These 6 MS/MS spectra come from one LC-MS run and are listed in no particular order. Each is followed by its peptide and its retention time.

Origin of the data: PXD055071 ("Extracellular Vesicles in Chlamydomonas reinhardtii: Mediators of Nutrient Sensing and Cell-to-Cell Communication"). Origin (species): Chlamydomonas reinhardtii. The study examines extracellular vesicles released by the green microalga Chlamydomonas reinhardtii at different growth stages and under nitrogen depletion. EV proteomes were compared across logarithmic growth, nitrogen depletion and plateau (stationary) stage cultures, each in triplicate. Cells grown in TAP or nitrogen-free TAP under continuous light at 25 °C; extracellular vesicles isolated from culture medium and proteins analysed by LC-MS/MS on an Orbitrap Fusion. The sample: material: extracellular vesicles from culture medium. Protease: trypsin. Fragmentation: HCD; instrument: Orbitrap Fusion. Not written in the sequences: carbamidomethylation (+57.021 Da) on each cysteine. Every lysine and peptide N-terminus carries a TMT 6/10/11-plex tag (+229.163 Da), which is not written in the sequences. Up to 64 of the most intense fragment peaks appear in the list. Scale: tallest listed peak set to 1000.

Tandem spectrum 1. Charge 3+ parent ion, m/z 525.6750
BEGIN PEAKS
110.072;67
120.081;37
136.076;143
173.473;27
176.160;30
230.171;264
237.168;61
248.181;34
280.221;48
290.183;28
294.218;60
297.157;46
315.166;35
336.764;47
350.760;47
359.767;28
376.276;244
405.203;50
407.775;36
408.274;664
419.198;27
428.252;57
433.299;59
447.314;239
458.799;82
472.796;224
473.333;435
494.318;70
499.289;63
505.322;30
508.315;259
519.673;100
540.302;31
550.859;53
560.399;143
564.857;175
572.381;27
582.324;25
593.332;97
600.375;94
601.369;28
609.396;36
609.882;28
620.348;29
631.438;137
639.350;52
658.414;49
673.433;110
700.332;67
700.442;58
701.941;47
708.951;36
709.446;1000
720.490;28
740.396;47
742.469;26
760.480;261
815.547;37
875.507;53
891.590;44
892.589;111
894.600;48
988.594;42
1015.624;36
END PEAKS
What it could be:
* KLDEALAK: 0.99
Fragment assignments: 230.171 cleaved tag, 294.218 b1 2+, 350.760 b2 2+, 376.276 y1, 408.274 b3 2+, 447.314 y2, 472.796 b4 2+, 508.315 b5 2+, 519.673 prec-H2O 3+, 560.399 y3, 564.857 b6 2+, 600.375 b7 2+, 631.438 y4, 742.469 y5-H2O, 760.480 y5, 815.547 b3, 875.507 y6, 988.594 y7, 1015.624 b5
RT (min): 18.4

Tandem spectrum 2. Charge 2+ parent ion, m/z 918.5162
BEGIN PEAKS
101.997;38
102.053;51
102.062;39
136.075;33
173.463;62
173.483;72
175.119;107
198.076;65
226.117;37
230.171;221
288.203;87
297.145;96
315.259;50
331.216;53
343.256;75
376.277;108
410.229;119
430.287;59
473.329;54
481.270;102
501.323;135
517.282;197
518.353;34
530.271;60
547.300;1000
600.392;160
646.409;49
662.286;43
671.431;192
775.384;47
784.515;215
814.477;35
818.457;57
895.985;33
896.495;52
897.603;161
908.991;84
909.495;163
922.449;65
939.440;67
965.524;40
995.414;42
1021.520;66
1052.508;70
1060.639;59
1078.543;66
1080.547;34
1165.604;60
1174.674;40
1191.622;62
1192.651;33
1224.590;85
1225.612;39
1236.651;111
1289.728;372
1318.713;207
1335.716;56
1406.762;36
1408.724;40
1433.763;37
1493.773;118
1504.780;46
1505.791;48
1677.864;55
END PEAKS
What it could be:
* LSAVALLYNDPQFR: 0.99
Fragment assignments: 136.075 immonium Y, 175.119 y1, 226.117 int(PQ), 230.171 cleaved tag, 315.259 a1, 343.256 b1, 430.287 b2, 473.329 a3, 501.323 b3, 530.271 y4-NH3, 547.300 y4, 600.392 b4, 671.431 b5, 784.515 b6, 897.603 b7, 909.495 prec-H2O 2+, 939.440 y7, 1052.508 y8, 1165.604 y9, 1236.651 y10, 1289.728 b10, 1335.716 y11, 1406.762 y12, 1493.773 y13
RT (min): 34.4

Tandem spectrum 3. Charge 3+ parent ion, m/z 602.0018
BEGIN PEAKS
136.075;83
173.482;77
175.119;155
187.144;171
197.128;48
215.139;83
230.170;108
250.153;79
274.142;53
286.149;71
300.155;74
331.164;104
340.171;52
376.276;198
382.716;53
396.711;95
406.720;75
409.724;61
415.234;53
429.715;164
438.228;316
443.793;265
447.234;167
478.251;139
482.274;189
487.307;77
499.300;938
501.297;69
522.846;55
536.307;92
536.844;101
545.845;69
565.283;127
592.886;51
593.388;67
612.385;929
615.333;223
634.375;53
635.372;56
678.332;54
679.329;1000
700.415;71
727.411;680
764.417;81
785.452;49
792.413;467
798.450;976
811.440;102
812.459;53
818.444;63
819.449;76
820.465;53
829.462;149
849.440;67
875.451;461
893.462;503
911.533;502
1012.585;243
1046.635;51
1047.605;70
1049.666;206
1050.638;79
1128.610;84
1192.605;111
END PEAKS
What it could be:
* M(ox)TSNITIADIPVQR: 0.99
Fragment assignments: 175.119 y1, 187.144 int(IT-CO), 197.128 int(PV), 215.139 int(IT), 230.170 cleaved tag, 250.153 y4 2+, 286.149 y2-NH3, 300.155 int(IAD), 478.251 b2, 482.274 y4-NH3, 499.300 y4, 565.283 b3, 612.385 y5, 615.333 b4-CH4SO, 679.329 b4, 727.411 y6, 764.417 a5, 792.413 b5, 798.450 y7, 829.462 b6-CH4SO, 875.451 b6-H2O, 893.462 b6, 911.533 y8, 1012.585 y9, 1128.610 b9-CH4SO, 1192.605 b9
RT (min): 23.9

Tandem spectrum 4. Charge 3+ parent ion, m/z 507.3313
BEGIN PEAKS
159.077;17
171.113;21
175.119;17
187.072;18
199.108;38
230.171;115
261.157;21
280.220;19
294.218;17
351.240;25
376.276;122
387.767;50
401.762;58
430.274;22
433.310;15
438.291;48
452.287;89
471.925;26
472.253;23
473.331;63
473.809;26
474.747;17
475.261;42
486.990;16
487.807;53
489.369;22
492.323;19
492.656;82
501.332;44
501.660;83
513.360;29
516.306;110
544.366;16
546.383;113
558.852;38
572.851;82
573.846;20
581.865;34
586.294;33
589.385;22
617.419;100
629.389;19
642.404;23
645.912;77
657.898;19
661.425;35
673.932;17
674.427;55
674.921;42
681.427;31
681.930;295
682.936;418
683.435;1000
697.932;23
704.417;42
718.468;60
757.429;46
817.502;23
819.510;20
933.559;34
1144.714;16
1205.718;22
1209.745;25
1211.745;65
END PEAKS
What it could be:
* KNTTAGLK: 0.99
Fragment assignments: 230.171 cleaved tag, 294.218 b1 2+, 351.240 b2 2+, 376.276 y1, 401.762 b3 2+, 452.287 b4 2+, 487.807 b5 2+, 501.332 prec-H2O 3+, 501.660 prec-NH3 3+, 546.383 y3, 617.419 y4, 718.468 y5, 819.510 y6, 933.559 y7, 1144.714 b7
RT (min): 11.4

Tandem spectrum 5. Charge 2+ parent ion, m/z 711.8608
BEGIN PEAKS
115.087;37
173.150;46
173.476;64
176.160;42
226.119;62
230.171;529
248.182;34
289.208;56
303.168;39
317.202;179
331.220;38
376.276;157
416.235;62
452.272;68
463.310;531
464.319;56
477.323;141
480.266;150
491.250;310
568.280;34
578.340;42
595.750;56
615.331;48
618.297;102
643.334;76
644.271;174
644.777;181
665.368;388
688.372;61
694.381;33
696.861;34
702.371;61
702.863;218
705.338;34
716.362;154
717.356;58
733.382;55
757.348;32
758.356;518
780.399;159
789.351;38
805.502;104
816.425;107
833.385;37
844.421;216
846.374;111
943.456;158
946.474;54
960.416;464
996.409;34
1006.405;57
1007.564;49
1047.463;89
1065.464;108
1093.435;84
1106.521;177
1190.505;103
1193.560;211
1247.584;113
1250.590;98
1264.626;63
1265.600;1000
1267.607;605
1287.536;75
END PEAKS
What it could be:
* SYYDSDSK: 0.99
Fragment assignments: 230.171 cleaved tag, 289.208 a1, 317.202 b1, 376.276 y1, 452.272 a2, 463.310 y2, 480.266 b2, 578.340 y3, 615.331 a3, 643.334 b3, 665.368 y4, 702.863 prec-H2O 2+, 758.356 b4, 780.399 y5, 943.456 y6, 960.416 b6, 1106.521 y7
RT (min): 10.9

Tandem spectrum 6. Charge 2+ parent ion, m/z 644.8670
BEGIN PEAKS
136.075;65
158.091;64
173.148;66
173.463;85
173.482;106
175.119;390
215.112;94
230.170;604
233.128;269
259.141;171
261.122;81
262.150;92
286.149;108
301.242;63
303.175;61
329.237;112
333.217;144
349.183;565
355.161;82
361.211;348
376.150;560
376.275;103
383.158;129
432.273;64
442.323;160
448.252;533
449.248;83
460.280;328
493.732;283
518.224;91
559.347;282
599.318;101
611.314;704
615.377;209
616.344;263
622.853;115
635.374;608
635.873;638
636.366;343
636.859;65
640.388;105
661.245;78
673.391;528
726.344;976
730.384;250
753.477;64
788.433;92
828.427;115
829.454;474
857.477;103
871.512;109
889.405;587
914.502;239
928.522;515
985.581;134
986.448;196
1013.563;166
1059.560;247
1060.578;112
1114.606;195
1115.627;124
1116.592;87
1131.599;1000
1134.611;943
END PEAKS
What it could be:
* MVVNPSGVTR: 0.99
Fragment assignments: 158.091 y1-NH3, 175.119 y1, 230.170 cleaved tag, 259.141 y2-NH3, 333.217 a1, 361.211 b1, 460.280 b2, 559.347 b3, 599.318 y6-NH3, 616.344 y6, 673.391 b4, 730.384 y7, 829.454 y8, 857.477 b6, 914.502 b7, 928.522 y9, 1013.563 b8, 1114.606 b9
RT (min): 15.3